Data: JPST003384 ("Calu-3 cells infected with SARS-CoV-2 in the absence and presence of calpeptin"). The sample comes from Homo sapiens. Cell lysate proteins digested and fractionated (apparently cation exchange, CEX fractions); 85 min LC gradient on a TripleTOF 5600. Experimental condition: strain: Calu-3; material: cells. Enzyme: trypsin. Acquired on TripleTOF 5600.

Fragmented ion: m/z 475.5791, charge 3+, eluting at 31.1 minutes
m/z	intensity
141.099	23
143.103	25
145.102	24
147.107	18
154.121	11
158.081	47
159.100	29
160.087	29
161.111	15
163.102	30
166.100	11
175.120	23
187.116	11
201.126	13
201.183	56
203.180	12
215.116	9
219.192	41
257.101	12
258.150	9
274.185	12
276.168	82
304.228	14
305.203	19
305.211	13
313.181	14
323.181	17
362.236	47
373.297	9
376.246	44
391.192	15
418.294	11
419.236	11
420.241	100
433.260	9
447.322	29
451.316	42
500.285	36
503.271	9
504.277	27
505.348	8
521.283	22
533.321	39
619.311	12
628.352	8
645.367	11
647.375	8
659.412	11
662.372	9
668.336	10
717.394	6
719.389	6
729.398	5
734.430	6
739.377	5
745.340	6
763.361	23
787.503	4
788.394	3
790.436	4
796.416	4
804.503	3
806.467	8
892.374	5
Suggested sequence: [+304.2054]-DLEGSDIDTR
Confidence in the match: 0.99
PTMs: an iTRAQ 8-plex tag on the N-terminus; Calculated monoisotopic mass: 1423.7098 Da; Error: +4.0 ppm; Bonds covered: 9 of 9; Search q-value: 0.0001; Source protein: Exportin-2 (CSE1L, P55060); Residues: 373-382; Residues the ladder does not order: none
Labelled peaks: 175.12 [y(1)]; 276.17 [y(2)]; 305.21 [cleaved tag]; 391.19 [y(3)]; 420.24 [b(1)]; 504.28 [y(4)]; 533.32 [b(2)]; 619.31 [y(5)]; 662.37 [b(3)]; 719.39 [b(4)]; 745.34 [y(7)-H2O]; 763.36 [y(7)]